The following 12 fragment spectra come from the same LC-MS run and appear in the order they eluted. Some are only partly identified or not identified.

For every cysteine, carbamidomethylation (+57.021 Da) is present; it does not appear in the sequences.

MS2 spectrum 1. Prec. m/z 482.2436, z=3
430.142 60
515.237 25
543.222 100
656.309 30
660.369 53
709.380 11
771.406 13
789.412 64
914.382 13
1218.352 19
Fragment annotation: b4 (543.222), y6 (789.412), b3 (430.142), y5 (660.369), b5 (656.309), y6-H2O (771.406)
Possible peptides: {"H[+15.9949]M[+15.9949]EIIEEIDKR": "moderate"}
Observed mass: 1443.709 Da

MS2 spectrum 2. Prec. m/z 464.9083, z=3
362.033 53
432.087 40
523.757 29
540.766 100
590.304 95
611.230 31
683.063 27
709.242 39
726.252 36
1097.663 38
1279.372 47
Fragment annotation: y9^2+ (540.766), y10^2+ (590.304), y6-NH3 (709.242), y6 (726.252), y5 (611.230)
Possible peptides: {"NVVLIKDPEDAR with an aluminium ion in place of three protons (+23.958 Da); the site is not settled": "low"}
Observed mass: 1391.703 Da

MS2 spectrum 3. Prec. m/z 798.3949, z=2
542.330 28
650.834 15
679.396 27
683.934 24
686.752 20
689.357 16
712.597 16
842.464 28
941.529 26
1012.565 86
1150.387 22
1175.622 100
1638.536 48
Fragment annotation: y11 (1175.622), y10 (1012.565), y6 (542.330), y8 (842.464), y7 (679.396), y9 (941.529), y13^2+ (689.357)
Possible peptides: {"M[+15.9949]AAMYAVYHGPAGLK": "high", "MAAM[+15.9949]YAVYHGPAGLK": "very low"}
The site of the modification is ambiguous.
Precursor error: +7.3 ppm; Explained intensity: 68%; Observed mass: 1594.775 Da; Stretches of unproven order: M1-A2, A3-M4, G10-K15

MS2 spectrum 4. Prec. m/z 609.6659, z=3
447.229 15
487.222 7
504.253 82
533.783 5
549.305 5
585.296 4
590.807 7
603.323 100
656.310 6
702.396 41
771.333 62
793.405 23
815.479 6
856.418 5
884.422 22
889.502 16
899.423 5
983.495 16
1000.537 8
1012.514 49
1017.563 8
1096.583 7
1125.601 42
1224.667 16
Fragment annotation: y6 (603.323), y5 (504.253), b10 (1012.514), b11 (1125.601), y7 (702.396), y16^2+ (793.405), b12 (1224.667), y4 (447.229), y5-NH3 (487.222), y8 (815.479)
Possible peptides: {"LKPPGEFGADIVVGSGQR": "high"}
Precursor error: +3.9 ppm; Explained intensity: 69%; Observed mass: 1825.976 Da; Stretches of unproven order: L1-K2, P3-D10, S15-R18

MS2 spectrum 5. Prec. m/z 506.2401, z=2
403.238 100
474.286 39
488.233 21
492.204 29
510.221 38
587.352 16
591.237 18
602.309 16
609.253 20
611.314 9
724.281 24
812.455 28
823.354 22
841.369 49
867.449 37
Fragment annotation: y7 (841.369), b7 (724.281), y7-H2O (823.354), b6 (609.253), b6-H2O (591.237), y5 (587.352)
Possible peptides: {"GLDDIADIR with an aluminium ion in place of three protons (+23.958 Da) (unlocalised)": "high"}
Observed mass: 1010.466 Da

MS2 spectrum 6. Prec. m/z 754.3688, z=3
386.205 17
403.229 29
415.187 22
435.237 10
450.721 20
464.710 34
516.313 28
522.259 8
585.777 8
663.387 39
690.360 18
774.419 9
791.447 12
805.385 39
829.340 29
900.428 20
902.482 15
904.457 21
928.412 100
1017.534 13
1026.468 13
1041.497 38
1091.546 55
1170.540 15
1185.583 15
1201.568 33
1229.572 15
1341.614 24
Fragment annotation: nothing assigned
Possible peptides: no reliable match
Observed mass: 2260.085 Da

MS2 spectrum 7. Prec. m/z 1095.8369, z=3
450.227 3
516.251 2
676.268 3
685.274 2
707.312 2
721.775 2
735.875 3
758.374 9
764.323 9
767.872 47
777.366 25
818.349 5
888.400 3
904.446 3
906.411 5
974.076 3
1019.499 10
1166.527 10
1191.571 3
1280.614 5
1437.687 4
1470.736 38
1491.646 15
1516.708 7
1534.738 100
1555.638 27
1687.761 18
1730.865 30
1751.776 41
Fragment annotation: y14 (1534.738), y14^2+ (767.872), b15 (1751.776), y14-CH4SO (1470.736), y16 (1730.865), b13 (1555.638), y7 (777.366), y10 (1166.527), y9 (1019.499), y14-H2O (1516.708), y8 (906.411), y13 (1437.687), y14-CH4SO^2+ (735.875), y4 (450.227), y8-H2O (888.400), b12-H2O^2+ (676.268), b12^2+ (685.274), internal PGTLM[+15.9949] (516.251)
Possible peptides: {"LMDYGFHGPTM[+31.9898]SWPVPGTLM[+15.9949]IEPTESESK": "very low", "LM[+31.9898]DYGFHGPTMSWPVPGTLM[+15.9949]IEPTESESK": "very low", "LMDYGFHGPTMSW[+31.9898]PVPGTLM[+15.9949]IEPTESESK": "very low"}
The site of the modification is ambiguous.
Observed mass: 3284.489 Da

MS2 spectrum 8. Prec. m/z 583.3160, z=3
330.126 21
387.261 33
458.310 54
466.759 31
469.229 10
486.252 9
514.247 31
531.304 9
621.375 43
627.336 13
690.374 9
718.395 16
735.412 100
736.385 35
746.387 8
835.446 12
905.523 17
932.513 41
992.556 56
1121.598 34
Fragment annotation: y6 (735.412), y9 (992.556), y4 (458.310), y5 (621.375), y10 (1121.598), b5 (514.247), y8 (905.523), y6-NH3 (718.395), b6 (627.336)
Possible peptides: {"AEEALIESGLNYAIVR": "very high"}
Precursor error: +6.3 ppm; Explained intensity: 63%; Observed mass: 1746.926 Da; Stretches of unproven order: A1-L5, G9-L10, A13-R16

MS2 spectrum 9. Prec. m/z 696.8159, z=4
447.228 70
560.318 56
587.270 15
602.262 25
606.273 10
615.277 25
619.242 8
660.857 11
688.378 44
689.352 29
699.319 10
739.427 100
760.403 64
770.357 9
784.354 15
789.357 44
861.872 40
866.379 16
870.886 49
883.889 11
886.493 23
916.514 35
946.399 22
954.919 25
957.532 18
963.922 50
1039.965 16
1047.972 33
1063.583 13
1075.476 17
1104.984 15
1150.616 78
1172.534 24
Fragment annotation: y4 (447.228), y5 (560.318), b5 (602.262), y10 (1172.534), y9 (1075.476), y7 (784.354), b6 (699.319), b7 (770.357)
Possible peptides: {"NIMENPAWYTQYTPYQAEISQGR with an aluminium ion in place of three protons (+23.958 Da); the site is not settled": "low"}
Observed mass: 2783.234 Da

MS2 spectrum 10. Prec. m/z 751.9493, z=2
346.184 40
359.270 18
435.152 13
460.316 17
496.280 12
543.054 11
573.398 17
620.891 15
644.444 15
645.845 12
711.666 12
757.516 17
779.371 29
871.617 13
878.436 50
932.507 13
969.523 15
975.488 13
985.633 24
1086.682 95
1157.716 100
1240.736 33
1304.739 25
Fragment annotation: y11 (1157.716), y10 (1086.682), b3 (346.184), y12 (1304.739), y9 (985.633), y3 (359.270), y4 (460.316), y5 (573.398), y7 (757.516), y6 (644.444)
Possible peptides: {"VVM[+15.9949]ATDLLALTVLK": "very high"}
Precursor error: +3.4 ppm; Explained intensity: 61%; Observed mass: 1501.884 Da; Stretches of unproven order: D6-L7, V12-K14

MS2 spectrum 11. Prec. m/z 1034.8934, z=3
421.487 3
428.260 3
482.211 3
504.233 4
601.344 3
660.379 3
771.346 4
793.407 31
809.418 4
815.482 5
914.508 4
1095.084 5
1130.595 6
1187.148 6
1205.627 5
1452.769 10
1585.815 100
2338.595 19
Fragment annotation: y16 (1585.815), y16^2+ (793.407), y12 (1205.627), y8 (815.482), b9 (914.508)
Possible peptides: {"VVMATDLLALTM[+15.9949]LKPPGEFGADIVVGSGQR at M+1": "low"}
Observed mass: 3101.658 Da (M+1 peak)

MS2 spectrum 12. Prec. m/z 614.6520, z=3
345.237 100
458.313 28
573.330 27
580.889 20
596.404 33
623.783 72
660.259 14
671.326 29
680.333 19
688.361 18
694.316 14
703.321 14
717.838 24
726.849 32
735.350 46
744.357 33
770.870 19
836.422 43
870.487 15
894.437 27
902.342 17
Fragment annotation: y11^2+ (623.783), y13-H2O^2+ (735.350), y15^2+ (836.422), y13^2+ (744.357), y12-H2O^2+ (671.326), y4 (458.313), y8-H2O (894.437), y5 (573.330), y14-H2O^2+ (770.870), y12^2+ (680.333), y6-H2O (694.316)
Possible peptides: {"GILAQLGYNSLDDIIGR, carrying an aluminium ion in place of three protons (+23.958 Da) at an undetermined site": "low"}
Observed mass: 1840.934 Da

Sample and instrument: Organism of origin: Arabidopsis thaliana. The sample: strain: Col-0; time: 2.5 weeks growth; medium: soil, 16 hour photoperiod. Digestion protease: trypsin. MS instrument: Q Exactive.